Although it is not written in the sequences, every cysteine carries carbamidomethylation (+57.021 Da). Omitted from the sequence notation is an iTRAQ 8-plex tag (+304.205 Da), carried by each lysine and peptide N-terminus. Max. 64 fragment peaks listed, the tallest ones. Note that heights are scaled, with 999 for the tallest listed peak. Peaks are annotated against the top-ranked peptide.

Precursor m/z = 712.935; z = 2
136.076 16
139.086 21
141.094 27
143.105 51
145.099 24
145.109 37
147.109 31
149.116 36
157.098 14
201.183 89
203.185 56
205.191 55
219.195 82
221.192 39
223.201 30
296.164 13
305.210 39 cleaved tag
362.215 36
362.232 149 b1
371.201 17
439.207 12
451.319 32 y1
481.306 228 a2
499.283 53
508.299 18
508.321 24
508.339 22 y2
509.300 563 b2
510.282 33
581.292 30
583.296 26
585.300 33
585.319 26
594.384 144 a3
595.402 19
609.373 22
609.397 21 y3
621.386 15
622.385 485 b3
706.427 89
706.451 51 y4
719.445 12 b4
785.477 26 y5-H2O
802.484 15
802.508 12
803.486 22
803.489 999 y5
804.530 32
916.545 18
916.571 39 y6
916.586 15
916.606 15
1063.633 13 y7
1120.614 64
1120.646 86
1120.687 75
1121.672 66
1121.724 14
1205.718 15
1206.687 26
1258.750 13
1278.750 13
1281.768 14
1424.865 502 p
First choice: GFIPPTGK 0.99
Chemical formula: C53[13C]14H109N15[15N]2O16; Share of listed intensity explained: 68%; Bonds covered: 7 of 7; Source protein: Galectin (LGALS4, A0ABI8AAM0); Position in protein: 212-219; Order not shown by the fragments: none

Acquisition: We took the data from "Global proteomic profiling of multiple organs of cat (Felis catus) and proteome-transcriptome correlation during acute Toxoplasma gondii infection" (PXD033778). The sample was sourced from Felis catus. The sample: time: 7 days post-infection. For digestion, trypsin was used. Measurements were performed with TripleTOF 5600 as the instrument.